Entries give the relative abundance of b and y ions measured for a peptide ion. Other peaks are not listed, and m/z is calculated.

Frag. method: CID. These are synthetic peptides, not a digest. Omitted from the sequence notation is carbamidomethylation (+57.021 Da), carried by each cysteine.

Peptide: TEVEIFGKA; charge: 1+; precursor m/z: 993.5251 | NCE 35
m/z:330.166; I:18; ann:b3
m/z:422.240; I:100; ann:y4
m/z:459.209; I:58; ann:b4
m/z:535.324; I:56; ann:y5
m/z:572.293; I:79; ann:b5
m/z:664.366; I:19; ann:y6
m/z:719.361; I:76; ann:b6
m/z:763.435; I:75; ann:y7
m/z:776.383; I:33; ann:b7
m/z:904.477; I:54; ann:b8

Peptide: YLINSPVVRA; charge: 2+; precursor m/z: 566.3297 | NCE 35
m/z:246.156; I:15; ann:y2
m/z:271.176; I:1; ann:y5 2+
m/z:277.155; I:74; ann:b2
m/z:345.224; I:17; ann:y3
m/z:390.239; I:23; ann:b3
m/z:428.256; I:22; ann:y8 2+
m/z:444.293; I:3; ann:y4
m/z:504.282; I:18; ann:b4
m/z:521.806; I:83; ann:b9 2+
m/z:541.346; I:75; ann:y5
m/z:591.314; I:17; ann:b5
m/z:628.378; I:43; ann:y6
m/z:742.421; I:100; ann:y7
m/z:787.435; I:3; ann:b7
m/z:855.505; I:97; ann:y8
m/z:886.503; I:9; ann:b8
m/z:968.589; I:5; ann:y9
m/z:1042.604; I:1; ann:b9

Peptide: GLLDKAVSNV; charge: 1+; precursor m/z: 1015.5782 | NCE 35
m/z:284.197; I:1; ann:b3
m/z:319.161; I:1; ann:y3
m/z:399.224; I:6; ann:b4
m/z:418.230; I:1; ann:y4
m/z:489.267; I:1; ann:y5
m/z:527.319; I:17; ann:b5
m/z:598.356; I:37; ann:b6
m/z:617.362; I:14; ann:y6
m/z:697.424; I:100; ann:b7
m/z:732.389; I:11; ann:y7
m/z:784.456; I:41; ann:b8
m/z:845.473; I:10; ann:y8
m/z:898.499; I:39; ann:b9
m/z:958.557; I:1; ann:y9

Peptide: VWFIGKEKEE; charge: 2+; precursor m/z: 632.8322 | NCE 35
m/z:277.103; I:3; ann:y2
m/z:286.155; I:49; ann:b2
m/z:331.671; I:1; ann:y5 2+
m/z:360.182; I:1; ann:y6 2+
m/z:366.216; I:1; ann:b6 2+
m/z:405.198; I:7; ann:y3
m/z:416.724; I:2; ann:y7 2+
m/z:433.223; I:42; ann:b3
m/z:490.258; I:43; ann:y8 2+
m/z:494.784; I:2; ann:b8 2+
m/z:534.241; I:7; ann:y4
m/z:546.307; I:8; ann:b4
m/z:559.306; I:51; ann:b9 2+
m/z:583.298; I:37; ann:y9 2+
m/z:603.329; I:4; ann:b5
m/z:662.336; I:9; ann:y5
m/z:719.357; I:65; ann:y6
m/z:731.424; I:2; ann:b6
m/z:832.441; I:56; ann:y7
m/z:860.466; I:8; ann:b7
m/z:979.509; I:100; ann:y8
m/z:988.561; I:22; ann:b8
m/z:1117.604; I:2; ann:b9
m/z:1165.589; I:1; ann:y9

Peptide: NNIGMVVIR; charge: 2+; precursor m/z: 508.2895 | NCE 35
m/z:175.119; I:16; ann:y1
m/z:229.093; I:31; ann:b2
m/z:288.203; I:10; ann:y2
m/z:309.194; I:1; ann:y5 2+
m/z:337.705; I:1; ann:y6 2+
m/z:342.177; I:56; ann:b3
m/z:387.271; I:14; ann:y3
m/z:394.247; I:2; ann:y7 2+
m/z:451.268; I:5; ann:y8 2+
m/z:486.340; I:20; ann:y4
m/z:530.239; I:6; ann:b5
m/z:617.380; I:8; ann:y5
m/z:629.308; I:4; ann:b6
m/z:674.402; I:100; ann:y6
m/z:728.376; I:3; ann:b7
m/z:787.486; I:27; ann:y7
m/z:841.460; I:8; ann:b8
m/z:901.529; I:1; ann:y8

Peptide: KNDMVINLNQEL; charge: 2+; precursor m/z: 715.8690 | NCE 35
m/z:243.145; I:7; ann:b2
m/z:261.145; I:2; ann:y2
m/z:351.186; I:2; ann:b6 2+
m/z:358.172; I:2; ann:b3
m/z:389.203; I:3; ann:y3
m/z:408.208; I:2; ann:b7 2+
m/z:489.213; I:6; ann:b4
m/z:503.246; I:8; ann:y4
m/z:588.281; I:23; ann:b5
m/z:616.330; I:11; ann:y5
m/z:650.322; I:100; ann:b11 2+
m/z:701.365; I:53; ann:b6
m/z:730.373; I:14; ann:y6
m/z:815.408; I:12; ann:b7
m/z:843.457; I:19; ann:y7
m/z:928.492; I:17; ann:b8
m/z:942.525; I:8; ann:y8
m/z:1042.535; I:6; ann:b9
m/z:1073.566; I:1; ann:y9
m/z:1170.594; I:10; ann:b10
m/z:1188.593; I:1; ann:y10
m/z:1299.636; I:1; ann:b11
m/z:1302.636; I:2; ann:y11

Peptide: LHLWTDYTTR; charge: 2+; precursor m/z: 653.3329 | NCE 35
m/z:251.150; I:38; ann:b2
m/z:276.167; I:1; ann:y2
m/z:326.184; I:1; ann:b5 2+
m/z:328.156; I:1; ann:y5 2+
m/z:364.234; I:35; ann:b3
m/z:377.214; I:2; ann:y3
m/z:378.680; I:1; ann:y6 2+
m/z:465.229; I:2; ann:b7 2+
m/z:515.753; I:1; ann:b8 2+
m/z:528.261; I:1; ann:y8 2+
m/z:540.278; I:18; ann:y4
m/z:550.314; I:7; ann:b4
m/z:566.277; I:1; ann:b9 2+
m/z:596.791; I:26; ann:y9 2+
m/z:756.352; I:24; ann:y6
m/z:766.388; I:11; ann:b6
m/z:929.452; I:2; ann:b7
m/z:942.432; I:67; ann:y7
m/z:1030.499; I:2; ann:b8
m/z:1055.516; I:100; ann:y8
m/z:1131.547; I:1; ann:b9
m/z:1192.575; I:1; ann:y9

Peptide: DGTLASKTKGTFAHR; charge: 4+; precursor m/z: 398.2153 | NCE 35
m/z:128.410; I:1; ann:y3 3+
m/z:156.593; I:1; ann:y2 2+
m/z:173.056; I:5; ann:b2
m/z:175.119; I:6; ann:y1
m/z:177.433; I:1; ann:y4 3+
m/z:192.111; I:1; ann:y3 2+
m/z:211.115; I:1; ann:y5 3+
m/z:230.122; I:1; ann:y6 3+
m/z:265.645; I:2; ann:y4 2+
m/z:274.103; I:5; ann:b3
m/z:301.503; I:1; ann:b9 3+
m/z:306.503; I:3; ann:y8 3+
m/z:312.178; I:10; ann:y2
m/z:316.169; I:1; ann:y5 2+
m/z:320.510; I:1; ann:b10 3+
m/z:337.179; I:3; ann:b7 2+
m/z:344.680; I:8; ann:y6 2+
m/z:354.193; I:4; ann:b11 3+
m/z:383.215; I:30; ann:y3
m/z:387.187; I:7; ann:b4
m/z:387.703; I:7; ann:b8 2+
m/z:401.891; I:25; ann:y11 3+
m/z:403.215; I:1; ann:b12 3+
m/z:408.727; I:2; ann:y7 2+
m/z:426.894; I:1; ann:b13 3+
m/z:439.586; I:100; ann:y12 3+
m/z:451.751; I:4; ann:b9 2+
m/z:458.225; I:79; ann:b5
m/z:459.251; I:12; ann:y8 2+
m/z:472.581; I:3; ann:b14 3+
m/z:473.269; I:64; ann:y13 3+
m/z:480.261; I:3; ann:b10 2+
m/z:492.276; I:24; ann:y14 3+
m/z:523.299; I:3; ann:y9 2+
m/z:530.283; I:5; ann:y4
m/z:545.257; I:1; ann:b6
m/z:566.815; I:8; ann:y10 2+
m/z:602.333; I:11; ann:y11 2+
m/z:604.320; I:2; ann:b12 2+
m/z:631.331; I:1; ann:y5
m/z:658.875; I:1; ann:y12 2+
m/z:673.352; I:1; ann:b7
m/z:688.353; I:2; ann:y6
m/z:708.367; I:1; ann:b14 2+
m/z:709.399; I:1; ann:y13 2+
m/z:774.399; I:1; ann:b8
m/z:816.448; I:1; ann:y7
m/z:917.495; I:1; ann:y8